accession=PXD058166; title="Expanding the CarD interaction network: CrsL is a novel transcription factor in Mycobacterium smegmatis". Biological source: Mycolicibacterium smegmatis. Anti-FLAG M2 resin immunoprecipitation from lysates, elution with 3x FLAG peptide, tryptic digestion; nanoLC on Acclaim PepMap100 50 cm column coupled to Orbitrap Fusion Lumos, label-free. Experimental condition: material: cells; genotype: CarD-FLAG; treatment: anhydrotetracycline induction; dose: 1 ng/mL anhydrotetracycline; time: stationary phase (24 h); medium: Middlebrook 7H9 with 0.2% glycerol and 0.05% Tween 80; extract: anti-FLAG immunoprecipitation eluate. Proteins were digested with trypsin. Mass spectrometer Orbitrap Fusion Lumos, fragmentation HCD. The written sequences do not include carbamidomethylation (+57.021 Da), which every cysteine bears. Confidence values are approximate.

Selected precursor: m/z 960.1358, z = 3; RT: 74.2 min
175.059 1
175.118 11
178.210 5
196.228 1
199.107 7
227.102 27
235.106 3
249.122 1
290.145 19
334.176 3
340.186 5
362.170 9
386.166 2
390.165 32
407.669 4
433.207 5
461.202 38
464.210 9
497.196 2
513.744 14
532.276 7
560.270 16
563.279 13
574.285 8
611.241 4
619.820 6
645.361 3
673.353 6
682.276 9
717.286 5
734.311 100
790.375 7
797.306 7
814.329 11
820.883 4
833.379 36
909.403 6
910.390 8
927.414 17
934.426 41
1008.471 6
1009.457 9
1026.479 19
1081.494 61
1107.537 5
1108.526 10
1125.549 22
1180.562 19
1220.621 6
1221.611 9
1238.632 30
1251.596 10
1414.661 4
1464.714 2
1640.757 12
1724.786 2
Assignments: 175.118 y1 +R, 290.145 y2 +D, 734.311 y6, 833.379 y7 +V, 934.426 y8 +T, 1081.494 y9 +F, 1180.562 y10 +V, 1251.596 y11 +A, 1414.661 y12 +Y, 1640.757 y14 +PE, 820.883 y14 2+, 386.166 b4, 814.329 b8, 927.414 b9 +L, 1026.479 b10 +V, 1125.549 b11 +V, 1238.632 b12 +L, 717.286 y6-NH3, 497.196 b5-NH3, 611.241 b6-NH3, 682.276 b7-NH3, 797.306 b8-NH3, 909.403 b9-H2O, 910.390 b9-NH3, 1008.471 b10-H2O, 1009.457 b10-NH3, 1107.537 b11-H2O, 1108.526 b11-NH3, 1220.621 b12-H2O, 1221.611 b12-NH3, 199.107 PT internal, 227.102 PE internal, 235.106 YA internal, 249.122 FT internal, 334.176 YAV internal, 340.186 LPE internal, 390.165 PEY internal, 461.202 PEYA internal, 560.270 PEYAV internal
Peptide: QAADQNADLVVLPEYAVFTVPTMDDR, very strong, 99%
Elemental formula: C126H196N32O43S
Explained intensity: 86%
Source protein: Nitrilase/cyanide hydratase and apolipoprotein N-acyltransferase (MSMEG_3347, A0QXL6)
Taxon: Mycolicibacterium smegmatis
Order not fixed by the main ion series: Q1-D4, Q5-D8, P13-E14, P21-D24